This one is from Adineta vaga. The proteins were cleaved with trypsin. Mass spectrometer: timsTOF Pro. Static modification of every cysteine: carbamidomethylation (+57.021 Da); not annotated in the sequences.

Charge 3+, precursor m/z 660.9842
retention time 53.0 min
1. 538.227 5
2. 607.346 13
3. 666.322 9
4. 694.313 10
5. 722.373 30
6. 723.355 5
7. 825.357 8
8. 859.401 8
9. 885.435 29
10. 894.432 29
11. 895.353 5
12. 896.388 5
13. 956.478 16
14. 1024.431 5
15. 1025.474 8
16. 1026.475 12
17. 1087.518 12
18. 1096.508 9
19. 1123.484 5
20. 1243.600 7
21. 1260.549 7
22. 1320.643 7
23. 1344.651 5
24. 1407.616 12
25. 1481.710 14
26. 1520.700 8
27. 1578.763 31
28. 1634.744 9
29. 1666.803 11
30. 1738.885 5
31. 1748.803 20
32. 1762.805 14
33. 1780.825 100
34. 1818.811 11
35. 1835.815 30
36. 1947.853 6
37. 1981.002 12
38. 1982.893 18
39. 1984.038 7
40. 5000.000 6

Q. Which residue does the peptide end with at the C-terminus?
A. K (lysine).

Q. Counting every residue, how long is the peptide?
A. It has 18 residues.

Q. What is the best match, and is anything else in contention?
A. SIDSPHTGVMAYDLSYPK
Probability correct: 99%

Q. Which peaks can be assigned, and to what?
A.
- y5, 607.346
- y6, 722.373
- y7, 885.435
- b9, 894.432
- y8, 956.478
- b10, 1025.474
- y9, 1087.518
- b11, 1096.508
- y11, 1243.600
- y12, 1344.651
- y13, 1481.710
- y14, 1578.763
- y16-18, 1762.805
- y16, 1780.825